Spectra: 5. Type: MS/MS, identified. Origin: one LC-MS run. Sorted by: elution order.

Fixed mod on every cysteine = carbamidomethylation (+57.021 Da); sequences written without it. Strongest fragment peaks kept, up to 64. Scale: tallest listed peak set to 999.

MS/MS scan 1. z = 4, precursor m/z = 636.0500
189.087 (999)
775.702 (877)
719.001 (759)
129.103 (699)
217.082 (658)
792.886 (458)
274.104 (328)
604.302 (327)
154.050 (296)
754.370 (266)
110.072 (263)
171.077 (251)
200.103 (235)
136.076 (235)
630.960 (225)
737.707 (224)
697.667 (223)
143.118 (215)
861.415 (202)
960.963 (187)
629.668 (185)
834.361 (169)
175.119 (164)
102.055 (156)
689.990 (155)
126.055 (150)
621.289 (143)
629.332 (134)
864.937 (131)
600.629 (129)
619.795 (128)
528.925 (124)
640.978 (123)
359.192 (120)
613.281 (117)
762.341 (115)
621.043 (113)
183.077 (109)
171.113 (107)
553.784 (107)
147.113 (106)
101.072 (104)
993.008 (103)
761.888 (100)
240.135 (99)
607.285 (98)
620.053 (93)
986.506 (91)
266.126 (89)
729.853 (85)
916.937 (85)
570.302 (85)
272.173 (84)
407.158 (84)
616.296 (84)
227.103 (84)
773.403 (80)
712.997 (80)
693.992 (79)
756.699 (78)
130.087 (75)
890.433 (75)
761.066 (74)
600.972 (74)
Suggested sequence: SEGLSM[+15.9949]AQHPGLSSGPEKERQNEG - 0.90
Chemical formula: C102H165N33O41S; Monoisotopic mass: 2540.1561 Da
Fragment annotation:
m/z 792.886: y15^2
m/z 528.925: y15^3
m/z 861.415: y16^2
m/z 960.963: y18^2
m/z 640.978: y18^3
m/z 689.990: y19^3
m/z 719.001: y20^3
m/z 756.699: y21^3
m/z 775.702: y22^3
m/z 217.082: b2
m/z 274.104: b3
m/z 916.937: y17-NH3^2
m/z 189.087: a2
m/z 143.118: int. GL-CO
m/z 171.113: int. GL
m/z 200.103: int. AQ
m/z 227.103: int. PE
m/z 266.126: int. QH
m/z 101.072: imm(Q)
m/z 102.055: imm(E)
m/z 110.072: imm(H)

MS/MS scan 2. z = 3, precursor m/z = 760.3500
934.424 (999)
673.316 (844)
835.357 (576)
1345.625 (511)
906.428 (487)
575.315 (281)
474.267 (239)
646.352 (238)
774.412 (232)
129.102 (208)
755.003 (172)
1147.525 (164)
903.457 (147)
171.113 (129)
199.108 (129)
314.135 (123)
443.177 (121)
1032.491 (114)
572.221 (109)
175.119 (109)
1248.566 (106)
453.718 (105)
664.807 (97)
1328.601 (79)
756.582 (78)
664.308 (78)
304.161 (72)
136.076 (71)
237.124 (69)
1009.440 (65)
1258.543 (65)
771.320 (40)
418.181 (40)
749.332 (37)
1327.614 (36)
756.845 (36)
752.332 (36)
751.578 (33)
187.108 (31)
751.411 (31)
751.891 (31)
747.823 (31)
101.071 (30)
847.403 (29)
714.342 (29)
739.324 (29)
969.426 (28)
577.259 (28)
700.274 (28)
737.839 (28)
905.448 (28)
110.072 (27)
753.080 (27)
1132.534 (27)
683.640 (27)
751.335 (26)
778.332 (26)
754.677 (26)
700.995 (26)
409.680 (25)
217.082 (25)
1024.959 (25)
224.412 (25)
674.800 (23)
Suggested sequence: MRSMASGGGVPTDEEQATGLER - 0.99
Chemical formula: C90H151N29O36S2; Monoisotopic mass: 2278.0318 Da
Fragment annotation:
m/z 175.119: y1
m/z 304.161: y2
m/z 474.267: y4
m/z 575.315: y5
m/z 646.352: y6
m/z 774.412: y7
m/z 903.457: y8
m/z 1032.491: y9
m/z 1147.525: y10
m/z 1248.566: y11
m/z 1345.625: y12
m/z 673.316: y12^2
m/z 577.259: b5
m/z 778.332: b8
m/z 835.357: b9
m/z 418.181: b9^2
m/z 934.424: b10
m/z 1132.534: b12
m/z 1327.614: y12-H2O
m/z 1328.601: y12-NH3
m/z 664.308: y12-H2O^2
m/z 664.807: y12-NH3^2
m/z 714.342: y13-NH3^2
m/z 906.428: a10
m/z 754.677: precursor-NH3^3
m/z 171.113: int. GL
m/z 199.108: int. PT
m/z 217.082: int. TD
m/z 314.135: int. PTD
m/z 443.177: int. PTDE
m/z 572.221: int. PTDEE
m/z 700.274: int. PTDEEQ
m/z 101.071: imm(Q)

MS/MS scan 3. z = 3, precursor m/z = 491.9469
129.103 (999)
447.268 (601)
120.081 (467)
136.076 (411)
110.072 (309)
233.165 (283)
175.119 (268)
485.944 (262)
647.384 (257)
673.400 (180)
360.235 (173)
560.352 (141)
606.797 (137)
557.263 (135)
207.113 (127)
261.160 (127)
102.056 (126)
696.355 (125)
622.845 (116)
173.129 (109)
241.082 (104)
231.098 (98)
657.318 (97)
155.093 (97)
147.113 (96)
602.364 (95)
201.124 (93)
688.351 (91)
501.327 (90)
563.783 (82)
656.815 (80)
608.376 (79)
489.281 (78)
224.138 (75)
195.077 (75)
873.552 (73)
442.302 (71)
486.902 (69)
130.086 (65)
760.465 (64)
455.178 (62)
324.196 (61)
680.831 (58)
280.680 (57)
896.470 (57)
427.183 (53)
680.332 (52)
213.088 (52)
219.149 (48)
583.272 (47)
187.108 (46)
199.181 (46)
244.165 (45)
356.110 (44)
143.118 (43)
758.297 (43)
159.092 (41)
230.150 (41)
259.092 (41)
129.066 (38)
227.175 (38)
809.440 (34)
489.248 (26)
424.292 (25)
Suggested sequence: EEDVKLLSISGKR - 0.99
Chemical formula: C63H112N18O22; Monoisotopic mass: 1472.8199 Da
Fragment annotation:
m/z 175.119: y1
m/z 360.235: y3
m/z 447.268: y4
m/z 224.138: y4^2
m/z 560.352: y5
m/z 280.680: y5^2
m/z 647.384: y6
m/z 324.196: y6^2
m/z 760.465: y7
m/z 873.552: y8
m/z 501.327: y9^2
m/z 608.376: y11^2
m/z 259.092: b2
m/z 241.082: b2-H2O
m/z 356.110: b3-H2O
m/z 455.178: b4-H2O
m/z 583.272: b5-H2O
m/z 696.355: b6-H2O
m/z 809.440: b7-H2O
m/z 896.470: b8-H2O
m/z 102.056: a1
m/z 231.098: a2
m/z 485.944: precursor-H2O^3
m/z 442.302: int. KLLS

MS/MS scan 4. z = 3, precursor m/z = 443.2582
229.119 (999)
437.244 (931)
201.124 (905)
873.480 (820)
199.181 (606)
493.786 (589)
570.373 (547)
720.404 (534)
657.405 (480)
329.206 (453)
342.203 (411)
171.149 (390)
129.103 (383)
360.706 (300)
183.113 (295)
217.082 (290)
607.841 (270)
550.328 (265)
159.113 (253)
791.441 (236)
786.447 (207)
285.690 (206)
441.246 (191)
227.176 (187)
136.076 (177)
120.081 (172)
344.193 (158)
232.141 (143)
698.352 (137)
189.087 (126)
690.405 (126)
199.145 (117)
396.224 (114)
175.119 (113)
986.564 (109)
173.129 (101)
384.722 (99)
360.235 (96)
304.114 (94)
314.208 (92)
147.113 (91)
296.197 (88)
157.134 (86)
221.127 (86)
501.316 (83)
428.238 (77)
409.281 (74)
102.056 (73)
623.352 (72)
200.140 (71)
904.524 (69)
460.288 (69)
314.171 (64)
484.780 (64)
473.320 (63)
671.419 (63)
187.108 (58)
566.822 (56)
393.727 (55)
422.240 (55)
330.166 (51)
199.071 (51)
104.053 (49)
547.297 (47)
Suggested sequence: LDLISESPIKGR - 0.99
Chemical formula: C58H102N16O19; Monoisotopic mass: 1326.7507 Da
Fragment annotation:
m/z 175.119: y1
m/z 232.141: y2
m/z 360.235: y3
m/z 473.320: y4
m/z 570.373: y5
m/z 285.690: y5^2
m/z 657.405: y6
m/z 329.206: y6^2
m/z 786.447: y7
m/z 393.727: y7^2
m/z 873.480: y8
m/z 437.244: y8^2
m/z 986.564: y9
m/z 493.786: y9^2
m/z 550.328: y10^2
m/z 607.841: y11^2
m/z 229.119: b2
m/z 342.203: b3
m/z 384.722: y7-H2O^2
m/z 428.238: y8-H2O^2
m/z 484.780: y9-H2O^2
m/z 201.124: a2
m/z 314.208: a3
m/z 189.087: int. SE-CO
m/z 199.071: int. SE-H2O
m/z 199.181: int. LI-CO
m/z 217.082: int. SE
m/z 227.176: int. LI
m/z 304.114: int. SES
m/z 330.166: int. ISE
m/z 102.056: imm(E)

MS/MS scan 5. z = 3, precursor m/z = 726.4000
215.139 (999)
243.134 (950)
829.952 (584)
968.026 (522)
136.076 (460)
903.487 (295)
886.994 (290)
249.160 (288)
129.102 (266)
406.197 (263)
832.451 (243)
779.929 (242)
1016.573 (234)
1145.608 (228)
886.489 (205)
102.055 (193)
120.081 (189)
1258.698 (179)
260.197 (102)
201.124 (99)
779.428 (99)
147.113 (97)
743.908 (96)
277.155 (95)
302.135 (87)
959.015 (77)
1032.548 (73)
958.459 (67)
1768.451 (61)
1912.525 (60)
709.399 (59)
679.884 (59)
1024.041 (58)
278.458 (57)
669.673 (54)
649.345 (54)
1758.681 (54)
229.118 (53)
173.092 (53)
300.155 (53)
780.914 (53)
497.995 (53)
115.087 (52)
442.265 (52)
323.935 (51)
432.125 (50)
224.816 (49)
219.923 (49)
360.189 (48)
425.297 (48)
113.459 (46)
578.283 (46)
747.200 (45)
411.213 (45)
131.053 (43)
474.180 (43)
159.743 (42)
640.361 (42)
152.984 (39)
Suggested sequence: LEYLTAEVLELAGNASKDLK - 0.90
Chemical formula: C97H161N23O33; Monoisotopic mass: 2176.1627 Da
Fragment annotation:
m/z 147.113: y1
m/z 260.197: y2
m/z 832.451: y8
m/z 903.487: y9
m/z 1016.573: y10
m/z 1145.608: y11
m/z 1258.698: y12
m/z 743.908: y14^2
m/z 779.428: y15^2
m/z 829.952: y16^2
m/z 886.489: y17^2
m/z 968.026: y18^2
m/z 243.134: b2
m/z 406.197: b3
m/z 129.102: y1-H2O
m/z 959.015: y18-H2O^2
m/z 1024.041: y19-NH3^2
m/z 215.139: a2
m/z 173.092: int. TA
m/z 201.124: int. EV-CO
m/z 229.118: int. EV
m/z 249.160: int. YL-CO
m/z 277.155: int. YL
m/z 300.155: int. AEV
m/z 302.135: int. TAE
m/z 102.055: imm(E)
m/z 136.076: imm(Y)
m/z 886.994: y17^2 iso1

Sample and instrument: Sample species: Homo sapiens. K562 nuclei, UV-crosslinked (0.4 J/cm2) or not; serial poly(A) capture, RNase digestion; trypsin; direct injection or SAX pH fractions (or SCX for nuclear/cytoplasmic proteomes); nanoLC C18 180 min, Q Exactive Plus, DDA top12. Experimental condition: strain: K562; material: nuclear fraction; extract: total protein; method: nanoLC-MS/MS Q Exactive Plus, data-dependent. Method used for fragmentation: HCD.